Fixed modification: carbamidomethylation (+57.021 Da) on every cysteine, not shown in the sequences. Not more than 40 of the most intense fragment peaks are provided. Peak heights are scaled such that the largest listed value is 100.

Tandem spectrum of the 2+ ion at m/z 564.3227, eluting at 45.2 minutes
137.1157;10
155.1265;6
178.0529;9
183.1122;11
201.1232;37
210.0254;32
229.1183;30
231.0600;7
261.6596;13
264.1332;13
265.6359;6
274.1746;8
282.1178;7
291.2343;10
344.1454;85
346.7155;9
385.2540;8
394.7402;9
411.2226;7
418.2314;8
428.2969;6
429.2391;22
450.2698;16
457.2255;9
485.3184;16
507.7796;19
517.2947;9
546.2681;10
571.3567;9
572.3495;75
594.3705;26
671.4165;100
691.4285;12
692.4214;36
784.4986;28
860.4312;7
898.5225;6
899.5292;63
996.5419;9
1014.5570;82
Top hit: IDDIVSGHK[+8.0142]K[+8.0142] (99%)
Elemental formula: C36[13C]12H82N10[15N]4O16 | Monoisotopic mass: 1126.6317 Da | Matched intensity: 71% | Bond coverage: 9 of 9 | From protein: T-complex protein 1 subunit gamma (CCT3, P49368) | Species: Homo sapiens | Observed mass: 1126.631 Da
Fragment annotation:
y1-H2O: 137.1157
y1: 155.1265
a2: 201.1232
b2: 229.1183
DD internal: 231.0600
HK[+8.0142] internal: 274.1746
SGH internal: 282.1178
y2: 291.2343
b3: 344.1454
SGHK[+8.0142] internal: 418.2314
y3: 428.2969
y8²⁺: 450.2698
b4: 457.2255
y4: 485.3184
y9²⁺: 507.7796
y5: 572.3495
y6: 671.4165
y7: 784.4986
y8: 899.5292
y9-H2O: 996.5419
y9: 1014.5570

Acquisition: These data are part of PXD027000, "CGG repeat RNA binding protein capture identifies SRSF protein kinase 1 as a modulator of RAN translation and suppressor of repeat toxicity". Sample organism: Homo sapiens. Experimental condition: strain: HEK293T; material: cells; extract: FLAG pull-down of PP7-tagged RNA. enzyme=trypsin. MS/MS on Orbitrap Fusion, fragmentation by HCD.